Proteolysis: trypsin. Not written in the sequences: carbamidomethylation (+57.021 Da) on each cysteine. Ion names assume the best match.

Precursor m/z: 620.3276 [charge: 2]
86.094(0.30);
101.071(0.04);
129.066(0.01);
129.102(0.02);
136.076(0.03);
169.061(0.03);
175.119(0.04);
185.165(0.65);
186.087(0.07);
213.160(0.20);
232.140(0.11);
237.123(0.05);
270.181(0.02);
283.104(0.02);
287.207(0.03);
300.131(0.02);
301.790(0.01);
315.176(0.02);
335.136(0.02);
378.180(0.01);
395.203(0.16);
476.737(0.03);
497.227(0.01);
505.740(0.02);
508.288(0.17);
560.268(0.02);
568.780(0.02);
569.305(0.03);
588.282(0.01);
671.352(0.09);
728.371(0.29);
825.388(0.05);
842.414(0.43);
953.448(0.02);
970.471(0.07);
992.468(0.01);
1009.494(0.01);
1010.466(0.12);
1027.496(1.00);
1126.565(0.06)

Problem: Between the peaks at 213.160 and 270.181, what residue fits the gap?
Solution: The residue matching the gap of 57.021 is glycine (G), residue mass 57.021.

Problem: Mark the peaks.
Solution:
175.119,y1 +R
232.140,y2 +G
395.203,y3 +Y
508.288,y4 +L
671.352,y5 +Y
728.371,y6 +G
842.414,y7 +N
970.471,y8 +Q
1027.496,y9 +G
1126.565,y10 +V
213.160,b2 +LV
270.181,b3 +G
569.305,b6 +QNG
378.180,y3-17
825.388,y7-17
953.448,y8-17
1010.466,y9-17
505.740,y9-17(2+)
185.165,a2
186.087,int. GQ
300.131,int. GQN
335.136,int. NGY
101.071,Imm-Q
136.076,Imm-Y

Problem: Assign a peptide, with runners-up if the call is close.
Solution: LVGQNGYLYGR
Conf.: near certain

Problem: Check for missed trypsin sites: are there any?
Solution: None were missed.